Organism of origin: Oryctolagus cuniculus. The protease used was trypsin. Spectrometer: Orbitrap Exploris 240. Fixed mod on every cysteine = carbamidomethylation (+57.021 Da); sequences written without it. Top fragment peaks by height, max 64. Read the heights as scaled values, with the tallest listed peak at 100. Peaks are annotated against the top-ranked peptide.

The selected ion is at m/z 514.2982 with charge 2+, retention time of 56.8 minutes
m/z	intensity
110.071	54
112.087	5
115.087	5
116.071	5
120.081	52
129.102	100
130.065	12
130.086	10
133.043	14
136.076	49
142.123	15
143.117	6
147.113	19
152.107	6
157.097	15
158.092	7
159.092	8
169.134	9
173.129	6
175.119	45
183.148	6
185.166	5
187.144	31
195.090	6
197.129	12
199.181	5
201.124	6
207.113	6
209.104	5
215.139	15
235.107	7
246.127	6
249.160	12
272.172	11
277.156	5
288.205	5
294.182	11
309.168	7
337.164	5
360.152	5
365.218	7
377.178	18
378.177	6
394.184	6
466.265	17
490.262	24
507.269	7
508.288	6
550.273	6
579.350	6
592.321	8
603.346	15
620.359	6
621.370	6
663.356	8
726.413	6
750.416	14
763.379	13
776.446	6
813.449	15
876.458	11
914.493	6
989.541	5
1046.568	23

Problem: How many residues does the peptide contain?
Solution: Peptide length = 9 residues.

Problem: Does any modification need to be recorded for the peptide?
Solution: No reportable modification.

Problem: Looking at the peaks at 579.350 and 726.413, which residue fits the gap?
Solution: Spacing 147.063 -> phenylalanine (F), residue mass 147.068.

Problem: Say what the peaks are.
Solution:
* 147.113 = y1 +K
* 294.182 = y2 +F
* 365.218 = y3 +A
* 466.265 = y4 +T
* 579.350 = y5 +I
* 726.413 = y6 +F
* 813.449 = y7 +S
* 914.493 = y8 +T
* 215.139 = b2 +LT
* 129.102 = y1-H2O
* 130.086 = y1-NH3
* 277.156 = y2-NH3
* 197.129 = b2-H2O
* 187.144 = a2
* 120.081 = imm F

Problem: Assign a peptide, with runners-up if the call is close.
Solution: LTSFITAFK
Reliability: 90%
Lower-ranked matches: nothing close
Probably co-isolated: GVAGAHGLLCLLSDR/3 at m/z 513.61, with b2 157.097, y1 175.119, y3 377.178, y4 490.262, b7 550.273, y5 603.346, b8 663.356, y6 763.379, b9 776.446, y7 876.458, y8 989.541, y9 1046.568